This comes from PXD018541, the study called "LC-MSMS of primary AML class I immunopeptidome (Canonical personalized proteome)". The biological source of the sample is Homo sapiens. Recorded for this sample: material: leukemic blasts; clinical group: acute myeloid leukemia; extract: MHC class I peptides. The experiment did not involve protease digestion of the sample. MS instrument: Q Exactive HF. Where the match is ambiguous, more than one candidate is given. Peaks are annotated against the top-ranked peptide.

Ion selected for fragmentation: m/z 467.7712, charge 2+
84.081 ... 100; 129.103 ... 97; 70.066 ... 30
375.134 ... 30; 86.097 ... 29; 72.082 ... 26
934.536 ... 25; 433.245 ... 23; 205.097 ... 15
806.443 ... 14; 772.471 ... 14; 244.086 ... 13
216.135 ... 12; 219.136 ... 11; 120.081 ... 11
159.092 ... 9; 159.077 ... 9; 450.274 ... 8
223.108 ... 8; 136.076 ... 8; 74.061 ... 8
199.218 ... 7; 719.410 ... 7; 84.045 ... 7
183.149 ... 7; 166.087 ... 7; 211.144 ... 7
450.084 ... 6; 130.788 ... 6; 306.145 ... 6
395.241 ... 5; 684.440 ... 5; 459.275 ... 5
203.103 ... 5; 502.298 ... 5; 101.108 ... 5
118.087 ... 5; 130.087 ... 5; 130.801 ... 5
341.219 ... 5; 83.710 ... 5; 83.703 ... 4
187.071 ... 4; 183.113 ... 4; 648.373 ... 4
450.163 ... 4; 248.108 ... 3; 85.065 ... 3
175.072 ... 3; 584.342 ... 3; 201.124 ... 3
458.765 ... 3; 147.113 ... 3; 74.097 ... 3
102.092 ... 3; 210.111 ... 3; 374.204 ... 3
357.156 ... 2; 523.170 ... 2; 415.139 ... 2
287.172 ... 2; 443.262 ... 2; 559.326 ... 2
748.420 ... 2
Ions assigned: imm. P at 70.07; imm. K-NH3 at 84.08; imm. L/I at 86.10; a1 at 101.11; imm. F at 120.08; y1 at 166.09; y2-H2O at 205.10; b2 at 216.14; y2 at 223.11; b3 at 287.17; b4 at 374.20; y4 at 433.25; prec-H2O++ at 458.77; b5 at 502.30; y6 at 648.37; y7 at 719.41; y8 at 806.44; prec at 934.54
Assignment: KSASKPIGF, 0.99
Calculated mass: 933.5284 Da; Error: -0.6 ppm; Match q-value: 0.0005; Protein's organism: Homo sapiens; Neutral mass: 933.528 Da